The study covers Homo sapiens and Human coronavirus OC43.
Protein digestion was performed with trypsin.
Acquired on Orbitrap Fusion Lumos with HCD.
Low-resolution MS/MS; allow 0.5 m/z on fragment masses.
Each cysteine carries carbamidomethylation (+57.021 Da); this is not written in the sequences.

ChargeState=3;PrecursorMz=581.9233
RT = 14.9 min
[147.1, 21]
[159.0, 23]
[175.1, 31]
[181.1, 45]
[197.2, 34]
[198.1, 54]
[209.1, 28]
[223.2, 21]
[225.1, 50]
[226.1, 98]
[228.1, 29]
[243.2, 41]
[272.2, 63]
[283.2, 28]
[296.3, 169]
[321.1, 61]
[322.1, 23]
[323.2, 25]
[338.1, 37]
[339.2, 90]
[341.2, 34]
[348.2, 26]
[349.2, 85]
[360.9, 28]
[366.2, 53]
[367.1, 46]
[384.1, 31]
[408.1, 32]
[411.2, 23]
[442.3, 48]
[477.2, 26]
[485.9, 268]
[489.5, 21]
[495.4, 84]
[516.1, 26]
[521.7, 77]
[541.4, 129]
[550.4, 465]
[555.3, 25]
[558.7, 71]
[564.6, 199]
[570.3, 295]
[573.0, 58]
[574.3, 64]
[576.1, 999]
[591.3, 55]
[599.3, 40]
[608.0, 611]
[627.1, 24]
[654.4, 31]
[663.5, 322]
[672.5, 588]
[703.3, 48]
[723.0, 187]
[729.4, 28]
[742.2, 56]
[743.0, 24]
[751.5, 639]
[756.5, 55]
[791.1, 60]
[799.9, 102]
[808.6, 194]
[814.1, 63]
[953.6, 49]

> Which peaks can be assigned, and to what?
  175.1 y1 +R
  591.3 y4 +YRP
  296.3 y4²⁺
  485.9 y7²⁺ +SYE
  550.4 y8²⁺ +E
  608.0 y9²⁺ +D
  672.5 y10²⁺ +E
  723.0 y11²⁺ +T
  751.5 y12²⁺ +G
  808.6 y13²⁺ +N
  243.2 b2 +QN
  541.4 y8-H2O²⁺
  663.5 y10-H2O²⁺
  495.4 y12-H2O³⁺
  225.1 b2-H2O
  226.1 b2-NH3
  384.1 b4-NH3
  576.1 precursor-H2O³⁺

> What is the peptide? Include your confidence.
* QNGTEDESYEYRPR	99%